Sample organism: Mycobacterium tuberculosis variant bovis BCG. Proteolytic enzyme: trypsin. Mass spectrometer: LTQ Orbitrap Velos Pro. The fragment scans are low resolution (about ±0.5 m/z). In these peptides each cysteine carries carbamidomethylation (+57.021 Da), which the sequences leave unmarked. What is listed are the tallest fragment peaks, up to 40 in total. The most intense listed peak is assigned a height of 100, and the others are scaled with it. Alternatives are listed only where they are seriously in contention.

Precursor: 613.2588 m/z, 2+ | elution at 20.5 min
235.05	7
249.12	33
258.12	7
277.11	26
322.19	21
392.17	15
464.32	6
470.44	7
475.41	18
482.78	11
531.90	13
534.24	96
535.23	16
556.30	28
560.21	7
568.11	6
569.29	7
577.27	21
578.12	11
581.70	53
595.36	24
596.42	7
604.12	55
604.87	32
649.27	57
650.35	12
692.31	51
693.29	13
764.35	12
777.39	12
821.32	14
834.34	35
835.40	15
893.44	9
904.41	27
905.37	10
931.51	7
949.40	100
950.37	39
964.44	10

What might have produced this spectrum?
* YLDGQDPDM(+15.99)R, 99%

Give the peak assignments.
mz,ion
322.19,y2
534.24,y4
649.27,y5
777.39,y6
834.34,y7
949.40,y8
475.41,y8++
531.90,y9++
277.11,b2
392.17,b3
577.27,b5
692.31,b6
904.41,b8
931.51,y8-H2O
560.21,b5-NH3
249.12,a2
604.12,parent-H2O++
535.23,y4 isotope
650.35,y5 isotope
693.29,b6 isotope
835.40,y7 isotope
905.37,b8 isotope
950.37,y8 isotope

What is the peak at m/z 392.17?
The ion at m/z 392.17 is b3, corresponding to the first 3 residues (YLD), charge 1+.

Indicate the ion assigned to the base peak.
m/z 949.40 = y8; the last 8 residues (DGQDPDMR), charge 1+.

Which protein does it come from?
Penicillin-binding protein 1A (ponA1, P71707), residues 442 to 451.

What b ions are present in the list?
b2, b3, b5, b6 and b8.